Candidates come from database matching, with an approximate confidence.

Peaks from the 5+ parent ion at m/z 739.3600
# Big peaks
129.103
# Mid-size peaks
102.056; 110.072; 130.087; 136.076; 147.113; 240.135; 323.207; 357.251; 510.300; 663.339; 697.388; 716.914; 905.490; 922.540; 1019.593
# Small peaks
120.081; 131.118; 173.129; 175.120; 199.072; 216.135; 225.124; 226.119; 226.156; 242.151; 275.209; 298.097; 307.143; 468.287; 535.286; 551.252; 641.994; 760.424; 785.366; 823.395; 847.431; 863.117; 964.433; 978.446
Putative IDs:
#1 ESEKSLENETLNKEEDC[Carbamidomethyl]HSPTSKPPKPDQPLK isolated at M+1 [speculative, 35%]
#2 ESEKSLENETLN[Deamidated]KEEDC[Carbamidomethyl]HSPTSKPPKPDQPLK [speculative, 15%]
#3 ESEKSLEN[Deamidated]ETLNKEEDC[Carbamidomethyl]HSPTSKPPKPDQPLK [speculative, 10%]
Measured neutral mass: 3691.764 Da (M+1 peak)
Labelled peaks, taking the likeliest candidate: {"147.11": "y1", "357.25": "y3", "697.39": "y6", "922.54": "y8", "1019.59": "y9", "510.30": "y9^2", "716.91": "y13^2", "760.42": "y14^2", "129.10": "y1-H2O", "130.09": "y1-NH3", "468.29": "y4-NH3", "199.07": "b2-H2O", "785.37": "b7-H2O", "102.06": "a1", "216.14": "KS internal", "226.12": "QP internal", "226.16": "KP internal", "298.10": "C[Carbamidomethyl]H internal", "323.21": "KPP internal", "535.29": "PPKPD internal", "110.07": "Imm-H"}

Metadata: Derived from Homo sapiens. Conditions of this sample: material: peripheral blood mononuclear cells; treatment: untreated control; extract: cytoplasmic proteins; method: LC-MS/MS, Q Exactive. For digestion, trypsin was used. Tandem mass spectra were obtained by HCD.